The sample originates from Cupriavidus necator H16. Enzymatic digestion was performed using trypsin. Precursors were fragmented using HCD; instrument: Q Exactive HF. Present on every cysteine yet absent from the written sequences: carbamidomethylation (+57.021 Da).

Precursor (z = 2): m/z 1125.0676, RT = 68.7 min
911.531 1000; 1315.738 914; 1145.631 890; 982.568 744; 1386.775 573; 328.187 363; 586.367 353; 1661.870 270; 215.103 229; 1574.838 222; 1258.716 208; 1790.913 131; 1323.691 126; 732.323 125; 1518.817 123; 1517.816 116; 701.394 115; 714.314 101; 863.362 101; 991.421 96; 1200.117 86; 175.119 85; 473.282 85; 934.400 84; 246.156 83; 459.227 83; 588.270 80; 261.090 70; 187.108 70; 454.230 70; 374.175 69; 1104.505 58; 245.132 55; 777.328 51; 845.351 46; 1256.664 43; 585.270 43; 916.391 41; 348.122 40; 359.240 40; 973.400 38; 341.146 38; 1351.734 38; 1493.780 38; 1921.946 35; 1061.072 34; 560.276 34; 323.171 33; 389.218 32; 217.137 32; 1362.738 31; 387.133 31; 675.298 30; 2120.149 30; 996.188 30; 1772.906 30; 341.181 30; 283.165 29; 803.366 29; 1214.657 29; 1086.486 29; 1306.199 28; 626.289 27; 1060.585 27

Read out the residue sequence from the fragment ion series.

Precursor m/z 1125.0676, charge 2+, neutral mass 2248.121 Da.

Start at 19.018 (water plus a proton) and follow the y series from the C-terminus:
y1 175.119: +156.101 = R
y2 246.156: +71.037 = A
y3 359.240: +113.084 = L/I
y4 473.282: +114.042 = N
y5 586.367: +113.085 = L/I
y6 701.394: +115.027 = D
y8 911.531: +210.137 = a gap that may be L/I + P (this step gives no order)
y9 982.568: +71.037 = A
y10 1145.631: +163.063 = Y
y11 1258.716: +113.085 = L/I
y12 1315.738: +57.022 = G
y13 1386.775: +71.037 = A
y14 1517.816: +131.041 = M
y15 1574.838: +57.022 = G
y16 1661.870: +87.032 = S
y17 1790.913: +129.043 = E
y18 1921.946: +131.033 = M
From the final y ion to the full peptide (MH+): 327.18 = an open gap

Stepping through the b ions from the N-terminus, beginning from a proton (1.007):
b2 215.103: +214.096 = a gap that may be D + V (this step gives no order)
b3 328.187: +113.084 = L/I
b4 459.227: +131.040 = M
b5 588.270: +129.043 = E
b6 675.298: +87.028 = S
b7 732.323: +57.025 = G
b8 863.362: +131.039 = M
b9 934.400: +71.038 = A
b10 991.421: +57.021 = G
b11 1104.505: +113.084 = L/I

So far the sequence reads [214.096]LMESGMAGLYA[210.137]DLNLAR, with masses in place of the unread parts. L = Leu or Ile.

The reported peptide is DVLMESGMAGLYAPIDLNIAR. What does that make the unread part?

The gap of 214.096 is DV, calculated 214.095.
The gap of 210.137 is PI, calculated 210.137.
Its calculated mass is 2248.123 Da, and the precursor gives 2248.121.

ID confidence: 99%
Fragment ions: y1 = 175.12, a2 = 187.11, b2 = 215.10, internal LM-CO = 217.14, internal LM = 245.13, y2 = 246.16, internal ME = 261.09, b3 = 328.19, internal MES = 348.12, y3 = 359.24, internal LME = 374.18, b4 = 459.23, y4 = 473.28, a5 = 560.28, y5 = 586.37, b5 = 588.27, b6 = 675.30, y6 = 701.39, b7-H2O = 714.31, b7 = 732.32, b8-H2O = 845.35, b8 = 863.36, y8 = 911.53, b9-H2O = 916.39, b9 = 934.40, y9 = 982.57, b10 = 991.42, b11-H2O = 1086.49, b11 = 1104.51, y10 = 1145.63, y11 = 1258.72, y12 = 1315.74, y13 = 1386.78, y14 = 1517.82, y14 isotope = 1518.82, y15 = 1574.84, y16 = 1661.87, y17-H2O = 1772.91, y17 = 1790.91, y18 = 1921.95